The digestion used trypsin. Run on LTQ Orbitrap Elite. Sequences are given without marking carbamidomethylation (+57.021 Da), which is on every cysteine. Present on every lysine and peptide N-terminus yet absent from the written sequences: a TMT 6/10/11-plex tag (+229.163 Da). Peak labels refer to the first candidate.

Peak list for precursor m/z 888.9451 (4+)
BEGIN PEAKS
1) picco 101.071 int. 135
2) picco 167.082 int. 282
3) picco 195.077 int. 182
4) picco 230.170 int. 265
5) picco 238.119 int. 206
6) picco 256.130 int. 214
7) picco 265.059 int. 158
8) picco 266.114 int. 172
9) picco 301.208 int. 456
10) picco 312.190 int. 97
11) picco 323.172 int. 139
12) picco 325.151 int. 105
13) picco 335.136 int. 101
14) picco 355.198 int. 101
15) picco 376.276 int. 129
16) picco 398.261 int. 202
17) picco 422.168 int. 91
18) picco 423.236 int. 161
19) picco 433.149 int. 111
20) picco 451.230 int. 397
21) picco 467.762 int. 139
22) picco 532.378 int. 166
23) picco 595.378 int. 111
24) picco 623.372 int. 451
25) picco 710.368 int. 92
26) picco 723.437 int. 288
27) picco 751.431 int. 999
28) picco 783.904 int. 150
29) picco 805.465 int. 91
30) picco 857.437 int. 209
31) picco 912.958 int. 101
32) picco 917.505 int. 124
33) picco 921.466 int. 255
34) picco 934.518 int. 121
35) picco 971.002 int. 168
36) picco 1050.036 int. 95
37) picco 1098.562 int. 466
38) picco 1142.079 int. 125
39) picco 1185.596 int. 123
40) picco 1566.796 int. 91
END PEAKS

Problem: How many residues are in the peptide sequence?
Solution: 28 residues long.

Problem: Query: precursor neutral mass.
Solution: It comes to 3551.751 Da, via (m/z − 1.00728) × 4.

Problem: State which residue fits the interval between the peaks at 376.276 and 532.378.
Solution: Gap of 156.102 observed, consistent with residue mass 156.101 for arginine (R).

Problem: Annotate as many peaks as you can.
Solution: y1 +K (376.276); y2 +R (532.378); y6 (934.518); y6²⁺ (467.762); y10²⁺ (710.368); y11 +F (1566.796); y11²⁺ (783.904); y12²⁺ +F (857.437); y13²⁺ +Q (921.466); y14²⁺ +V (971.002); y16²⁺ +SA (1050.036); y17²⁺ +P (1098.562); y18²⁺ +S (1142.079); y19²⁺ +S (1185.596); b1 +A (301.208); b2 +P (398.261); b4 +PQ (623.372); b5 +Q (751.431); y13-NH3²⁺ (912.958); b7-H3PO4 (917.505); a4 (595.378); a5 (723.437); internal-PAS-H2O (238.119); internal-PAS (256.130); internal-PS(ph) (265.059); internal-PPQ (323.172); internal-PSAV (355.198); internal-PS(ph)PA (433.149); internal-PPQQ (451.230); imm. Q (101.071); whole tag (230.170)

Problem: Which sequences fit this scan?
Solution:
  APPQQPS(ph)PASSPSAVQFFLQEDEGTDRK - probable, 95%

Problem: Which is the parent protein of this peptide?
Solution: Anion exchange protein 2 (Slc4a2, P23347), residues 139 to 166 (other genes whose proteins hold it: 1).

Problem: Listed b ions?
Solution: b1, b2, b4 and b5.

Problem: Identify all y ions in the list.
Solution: y1, y2, y6, y10, y11, y12, y13, y14, y16, y17, y18 and y19.

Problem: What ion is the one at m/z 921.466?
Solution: Ion y13²⁺ is the peak at m/z 921.466: the last 13 residues (QFFLQEDEGTDRK), charge 2+.